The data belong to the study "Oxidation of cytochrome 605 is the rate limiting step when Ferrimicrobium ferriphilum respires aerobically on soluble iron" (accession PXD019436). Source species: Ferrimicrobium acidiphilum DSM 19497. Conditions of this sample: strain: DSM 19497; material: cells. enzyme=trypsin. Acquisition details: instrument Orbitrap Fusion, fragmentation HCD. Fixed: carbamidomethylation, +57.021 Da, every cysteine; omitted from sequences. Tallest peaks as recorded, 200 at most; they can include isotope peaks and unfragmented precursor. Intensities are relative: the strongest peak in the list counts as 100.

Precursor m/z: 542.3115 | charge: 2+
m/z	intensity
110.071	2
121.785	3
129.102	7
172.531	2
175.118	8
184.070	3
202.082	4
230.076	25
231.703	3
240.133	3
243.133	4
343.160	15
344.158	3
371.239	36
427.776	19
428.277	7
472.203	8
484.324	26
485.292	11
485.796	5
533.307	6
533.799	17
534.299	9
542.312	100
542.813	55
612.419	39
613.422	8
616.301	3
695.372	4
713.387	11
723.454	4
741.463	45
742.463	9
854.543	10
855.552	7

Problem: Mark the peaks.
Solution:
ion	m/z
y1+ +R	175.118
y3+ +PV	371.239
y4+ +I	484.324
y5+ +K	612.419
y6+ +E	741.463
y7+ +L	854.543
y7++	427.776
y8++ +D	485.292
b2+ +ND	230.076
b3+ +L	343.160
b4+ +E	472.203
b6+ +KI	713.387
y6-H2O+	723.454
b6-H2O+	695.372
a2+	202.082
precursor-H2O++	533.307
precursor-NH3++	533.799
precursor++	542.312
LE internal	243.133
y7++ isotope	428.277
y8++ isotope	485.796
precursor-NH3++ isotope	534.299
precursor++ isotope	542.813
y5+ isotope	613.422
y6+ isotope	742.463
y7+ isotope	855.552

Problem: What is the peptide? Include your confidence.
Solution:
- NDLEKIPVR	99%

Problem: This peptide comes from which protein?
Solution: ATP-binding protein (FEAC_07720, A0A0D8FVM5), residues 302 to 310.

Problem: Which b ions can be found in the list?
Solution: b2, b3, b4 and b6.